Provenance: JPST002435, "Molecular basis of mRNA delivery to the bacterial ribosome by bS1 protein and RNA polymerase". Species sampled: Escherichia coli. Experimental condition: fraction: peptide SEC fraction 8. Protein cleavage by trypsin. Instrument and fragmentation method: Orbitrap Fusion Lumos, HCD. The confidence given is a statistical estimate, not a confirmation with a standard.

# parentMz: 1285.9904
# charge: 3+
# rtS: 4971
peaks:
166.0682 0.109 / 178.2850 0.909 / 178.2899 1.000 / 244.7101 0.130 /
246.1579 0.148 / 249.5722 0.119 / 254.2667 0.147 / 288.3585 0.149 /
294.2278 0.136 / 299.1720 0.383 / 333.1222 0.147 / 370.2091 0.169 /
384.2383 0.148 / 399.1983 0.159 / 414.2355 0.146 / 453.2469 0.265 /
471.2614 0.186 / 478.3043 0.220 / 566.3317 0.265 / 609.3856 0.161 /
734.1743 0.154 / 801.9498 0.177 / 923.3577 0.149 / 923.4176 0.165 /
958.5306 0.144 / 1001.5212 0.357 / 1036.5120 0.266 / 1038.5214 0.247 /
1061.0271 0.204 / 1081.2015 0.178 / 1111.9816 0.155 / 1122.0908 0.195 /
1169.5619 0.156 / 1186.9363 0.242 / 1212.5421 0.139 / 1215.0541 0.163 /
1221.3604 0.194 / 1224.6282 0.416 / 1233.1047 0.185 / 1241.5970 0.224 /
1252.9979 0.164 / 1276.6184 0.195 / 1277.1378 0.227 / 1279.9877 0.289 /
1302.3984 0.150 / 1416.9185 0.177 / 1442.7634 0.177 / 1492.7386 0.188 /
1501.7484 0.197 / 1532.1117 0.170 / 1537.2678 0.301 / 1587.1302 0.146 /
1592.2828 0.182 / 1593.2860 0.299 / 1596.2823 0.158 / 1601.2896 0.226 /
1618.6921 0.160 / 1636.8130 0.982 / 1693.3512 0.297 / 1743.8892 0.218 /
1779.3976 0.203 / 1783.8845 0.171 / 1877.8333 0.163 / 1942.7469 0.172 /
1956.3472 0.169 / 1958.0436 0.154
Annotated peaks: 478.3043 [y4]; 801.9498 [y14²⁺]; 1122.0908 [y20²⁺]; 1501.7484 [y27²⁺]; 1537.2678 [y28²⁺ +A]; 1601.2896 [y29²⁺ +Q]; 1636.8130 [y30²⁺ +A]; 1693.3512 [y31²⁺ +I]; 1743.8892 [y32²⁺ +T]; 1779.3976 [y33²⁺ +A]; 299.1720 [b3 +NAL]; 370.2091 [b4 +A]; 471.2614 [b5 +T]; 1241.5970 [b12]; 1492.7386 [y27-H2O²⁺]; 1592.2828 [y29-H2O²⁺]; 453.2469 [b5-H2O]; 566.3317 [b6-H2O]; 1061.0271 [b21-H2O²⁺]; 1279.9877 [p-H2O³⁺]; 414.2355 [int. TIAQ]
Candidates: {"NALATIAQAQ[Deamidated]EESLGDNKPADDLLNLEGVDRDLAFK": "50%", "NALATIAQAQEESLGDNKPADDLLN[Deamidated]LEGVDRDLAFK": "15%", "NALATIAQAQEESLGDN[Deamidated]KPADDLLNLEGVDRDLAFK": "10%"}
Measured neutral mass: 3854.949 Da